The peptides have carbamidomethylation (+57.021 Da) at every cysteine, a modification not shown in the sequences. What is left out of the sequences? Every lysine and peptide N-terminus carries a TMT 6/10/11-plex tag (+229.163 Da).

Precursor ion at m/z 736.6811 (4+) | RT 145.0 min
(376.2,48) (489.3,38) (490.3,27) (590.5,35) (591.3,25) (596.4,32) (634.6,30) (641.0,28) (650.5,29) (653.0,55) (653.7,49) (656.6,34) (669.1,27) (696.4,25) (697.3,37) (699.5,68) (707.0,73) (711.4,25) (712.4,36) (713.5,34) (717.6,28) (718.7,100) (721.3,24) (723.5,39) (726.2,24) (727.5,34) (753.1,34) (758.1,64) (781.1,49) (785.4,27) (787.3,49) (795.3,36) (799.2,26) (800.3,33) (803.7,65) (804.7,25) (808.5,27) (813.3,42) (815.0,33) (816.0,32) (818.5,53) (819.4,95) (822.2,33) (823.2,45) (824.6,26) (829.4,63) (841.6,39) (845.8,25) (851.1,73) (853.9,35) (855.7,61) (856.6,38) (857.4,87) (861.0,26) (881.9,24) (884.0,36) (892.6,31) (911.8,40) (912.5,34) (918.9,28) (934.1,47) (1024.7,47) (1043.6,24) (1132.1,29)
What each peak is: {"376.2": "y1", "489.3": "y2", "590.5": "y3", "823.2": "y12^2", "1043.6": "b8", "650.5": "b10^2", "707.0": "b11^2", "799.2": "b13^2", "855.7": "b14^2", "912.5": "b15^2"}
Peptide candidates: {"AALSSQQQQQLALLLQQFQTLK": 0.90}
Modifications: only the fixed ones
Mass error: -0.2 ppm
Intensity explained: 16%
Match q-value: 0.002
Protein: GRB10-interacting GYF protein 2 (GIGYF2, Q6Y7W6)
Taxon: Homo sapiens
Measured neutral mass: 2942.695 Da

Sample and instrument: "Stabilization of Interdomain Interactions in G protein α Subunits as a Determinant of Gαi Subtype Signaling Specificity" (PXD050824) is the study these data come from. The biological source of the sample is Homo sapiens. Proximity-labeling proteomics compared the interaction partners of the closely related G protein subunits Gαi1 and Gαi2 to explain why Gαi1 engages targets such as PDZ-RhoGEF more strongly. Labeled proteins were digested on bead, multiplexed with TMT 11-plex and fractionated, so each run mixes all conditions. Enzyme: trypsin. The measurements used Orbitrap Fusion as the mass spectrometer and CID for fragmentation. Fragments were measured at unit resolution, so match them within 0.5 m/z.